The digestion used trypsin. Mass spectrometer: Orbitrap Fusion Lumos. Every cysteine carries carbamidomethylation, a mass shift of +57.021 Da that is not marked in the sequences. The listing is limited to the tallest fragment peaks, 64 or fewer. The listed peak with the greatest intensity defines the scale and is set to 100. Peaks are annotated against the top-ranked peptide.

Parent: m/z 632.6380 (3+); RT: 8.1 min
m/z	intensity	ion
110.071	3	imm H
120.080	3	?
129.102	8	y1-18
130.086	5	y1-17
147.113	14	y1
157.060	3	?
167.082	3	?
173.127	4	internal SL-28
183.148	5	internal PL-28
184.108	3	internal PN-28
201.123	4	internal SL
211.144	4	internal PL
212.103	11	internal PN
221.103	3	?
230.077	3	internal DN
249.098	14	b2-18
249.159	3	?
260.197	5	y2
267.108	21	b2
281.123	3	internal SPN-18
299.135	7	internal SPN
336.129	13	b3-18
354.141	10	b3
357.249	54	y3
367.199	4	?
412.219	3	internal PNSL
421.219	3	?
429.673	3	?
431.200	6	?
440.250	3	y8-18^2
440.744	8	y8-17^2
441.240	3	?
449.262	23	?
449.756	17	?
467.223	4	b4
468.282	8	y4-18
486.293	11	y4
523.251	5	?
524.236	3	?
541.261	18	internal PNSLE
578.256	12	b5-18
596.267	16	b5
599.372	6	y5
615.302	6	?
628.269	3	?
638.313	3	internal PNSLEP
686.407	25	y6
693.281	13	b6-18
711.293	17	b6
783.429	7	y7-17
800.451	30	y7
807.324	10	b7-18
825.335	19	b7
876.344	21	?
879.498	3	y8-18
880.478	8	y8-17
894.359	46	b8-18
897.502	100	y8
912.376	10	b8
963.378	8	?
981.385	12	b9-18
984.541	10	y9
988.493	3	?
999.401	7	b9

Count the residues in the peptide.
Residue count: 17.

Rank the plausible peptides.
EHSLEDNSSPNSLEPLK [0.99]

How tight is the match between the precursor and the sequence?
The error is +0.7 ppm, given a calculated m/z of 632.6376.

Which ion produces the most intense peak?
The ion at m/z 897.502 is y8, corresponding to the last 8 residues (PNSLEPLK), charge 1+.

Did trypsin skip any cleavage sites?
None were missed.

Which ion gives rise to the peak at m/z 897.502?
The identity of the m/z 897.502 peak is y8: the last 8 residues (PNSLEPLK), charge 1+.